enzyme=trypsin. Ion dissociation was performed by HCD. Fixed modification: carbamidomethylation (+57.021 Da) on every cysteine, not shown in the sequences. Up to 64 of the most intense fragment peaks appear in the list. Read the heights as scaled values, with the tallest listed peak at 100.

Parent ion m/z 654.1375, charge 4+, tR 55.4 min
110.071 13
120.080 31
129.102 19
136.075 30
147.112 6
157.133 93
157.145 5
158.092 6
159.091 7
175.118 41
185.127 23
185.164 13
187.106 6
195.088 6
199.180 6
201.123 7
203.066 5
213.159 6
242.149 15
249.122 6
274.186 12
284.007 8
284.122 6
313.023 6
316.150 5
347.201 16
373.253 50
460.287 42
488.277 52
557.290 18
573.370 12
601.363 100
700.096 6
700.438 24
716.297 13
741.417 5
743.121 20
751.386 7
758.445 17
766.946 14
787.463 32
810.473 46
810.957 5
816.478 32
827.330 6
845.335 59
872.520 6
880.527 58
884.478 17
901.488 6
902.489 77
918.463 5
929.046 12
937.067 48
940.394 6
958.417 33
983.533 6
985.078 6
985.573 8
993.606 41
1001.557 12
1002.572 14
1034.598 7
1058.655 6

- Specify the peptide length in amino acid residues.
  It has 23 residues.

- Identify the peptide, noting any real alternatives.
  ALSDLQLIKVTRLQYLNALLATR
Posterior probability: 0.99
Other possibilities: n/a

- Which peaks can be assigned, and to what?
  - 136.075: imm(Y)
- 157.133: a2+
- 158.092: y1-NH3+
- 175.118: y1+
- 185.127: b2+
- 201.123: int LS
- 203.066: int SD
- 242.149: int LQ
- 316.150: int LSD
- 347.201: y3+
- 460.287: y4+
- 573.370: y5+
- 741.417: b7+
- 743.121: y19+++
- 758.445: y7+
- 766.946: y13++
- 810.473: y21+++
- 816.478: y14++
- 880.527: y15++
- 937.067: y16++
- 985.573: b17++
- 993.606: y17++
- 1034.598: y9+

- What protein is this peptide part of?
  Metal transporter CNNM3 (CNNM3, Q8NE01), residues 632 to 654.

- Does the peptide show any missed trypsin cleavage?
  The count is 2, after K9 and R12.